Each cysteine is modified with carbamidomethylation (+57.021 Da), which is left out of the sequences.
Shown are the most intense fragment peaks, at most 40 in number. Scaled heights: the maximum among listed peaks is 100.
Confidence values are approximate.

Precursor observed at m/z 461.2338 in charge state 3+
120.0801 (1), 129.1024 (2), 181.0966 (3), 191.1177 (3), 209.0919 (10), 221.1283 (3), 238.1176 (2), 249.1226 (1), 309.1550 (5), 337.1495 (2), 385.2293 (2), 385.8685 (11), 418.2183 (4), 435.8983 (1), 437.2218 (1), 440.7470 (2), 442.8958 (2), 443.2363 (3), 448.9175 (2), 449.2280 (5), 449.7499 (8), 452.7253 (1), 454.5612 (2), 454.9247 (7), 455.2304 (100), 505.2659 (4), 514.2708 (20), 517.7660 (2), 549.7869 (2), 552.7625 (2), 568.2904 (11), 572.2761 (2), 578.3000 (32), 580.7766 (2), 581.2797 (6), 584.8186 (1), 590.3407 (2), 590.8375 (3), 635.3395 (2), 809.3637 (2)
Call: EPGAEEHVKMVR (0.90)
Mods: none; Molecular formula: C58H96N18O19S; Calculated monoisotopic mass: 1380.6820 Da; Precursor error: -1.7 ppm; Matched intensity: 71%; Bonds covered: 6 of 11; Residues whose order the peaks leave open: H7-R12
Fragment matches: 455.23 (prec-H2O^3), 578.30 (y10^2), 514.27 (y8^2), 385.87 (y10^3), 209.09 (b2-H2O), 449.75 (y7^2), 418.22 (y11^3), 505.27 (y8-H2O^2), 337.15 (b4-H2O), 440.75 (y7-H2O^2), 385.23 (y6^2), 549.79 (y9^2)

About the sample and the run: Recorded for this sample: run type: standard. The fragmentation method was HCD. The peptides are synthetic standards.